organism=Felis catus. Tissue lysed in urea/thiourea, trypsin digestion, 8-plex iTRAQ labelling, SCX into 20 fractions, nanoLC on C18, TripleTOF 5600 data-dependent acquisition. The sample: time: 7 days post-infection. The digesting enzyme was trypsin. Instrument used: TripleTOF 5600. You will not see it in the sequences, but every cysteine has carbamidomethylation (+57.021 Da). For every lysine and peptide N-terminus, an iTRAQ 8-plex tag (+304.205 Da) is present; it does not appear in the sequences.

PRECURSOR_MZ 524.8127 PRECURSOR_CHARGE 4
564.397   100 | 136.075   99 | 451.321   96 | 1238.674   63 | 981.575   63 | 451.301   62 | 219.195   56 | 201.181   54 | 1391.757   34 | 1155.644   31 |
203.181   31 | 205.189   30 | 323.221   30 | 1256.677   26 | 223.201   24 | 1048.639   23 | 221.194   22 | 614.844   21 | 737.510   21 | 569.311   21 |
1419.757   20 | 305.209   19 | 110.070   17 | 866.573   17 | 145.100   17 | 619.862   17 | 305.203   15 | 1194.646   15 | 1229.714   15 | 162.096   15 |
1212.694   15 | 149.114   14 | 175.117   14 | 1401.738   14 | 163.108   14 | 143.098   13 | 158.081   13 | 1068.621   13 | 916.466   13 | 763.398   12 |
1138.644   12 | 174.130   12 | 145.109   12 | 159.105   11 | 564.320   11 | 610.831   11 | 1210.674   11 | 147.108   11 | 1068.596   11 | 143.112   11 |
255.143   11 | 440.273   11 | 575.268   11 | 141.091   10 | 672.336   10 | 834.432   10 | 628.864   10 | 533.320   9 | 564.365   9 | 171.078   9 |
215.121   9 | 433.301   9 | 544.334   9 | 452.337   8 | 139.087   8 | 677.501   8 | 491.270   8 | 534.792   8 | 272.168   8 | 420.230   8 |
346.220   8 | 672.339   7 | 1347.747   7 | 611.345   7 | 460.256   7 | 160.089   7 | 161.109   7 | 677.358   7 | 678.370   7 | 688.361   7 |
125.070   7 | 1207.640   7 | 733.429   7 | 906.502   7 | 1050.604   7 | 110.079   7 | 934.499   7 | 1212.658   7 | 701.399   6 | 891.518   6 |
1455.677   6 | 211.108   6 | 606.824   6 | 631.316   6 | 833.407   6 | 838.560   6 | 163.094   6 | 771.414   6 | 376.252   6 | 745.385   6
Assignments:
- y1 +K, 451.321
- y2 +L, 564.397
- b1 +K, 737.510
- b2 +E, 866.573
- b3 +D, 981.575
- b4 +S, 1068.621
- b5 +S, 1155.644
- b6 +T, 1256.677
- b7 +Y, 1419.757
- y8-H2O, 1212.694
- b4-H2O, 1050.604
- b5-H2O²⁺, 569.311
- b6-H2O, 1238.674
- b7-H2O, 1401.738
- a2, 838.560
- a7, 1391.757
- imm(Y), 136.075
- cleaved tag, 305.209
Plausible peptides:
  KEDSSTYILK 99%
Chemical formula: C73[13C]21H158N21[15N]3O28; Cleavages seen: 9 of 9; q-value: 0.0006; Protein's organism: Felis catus; Neutral mass: 2095.222 Da; Residues whose order the peaks leave open: none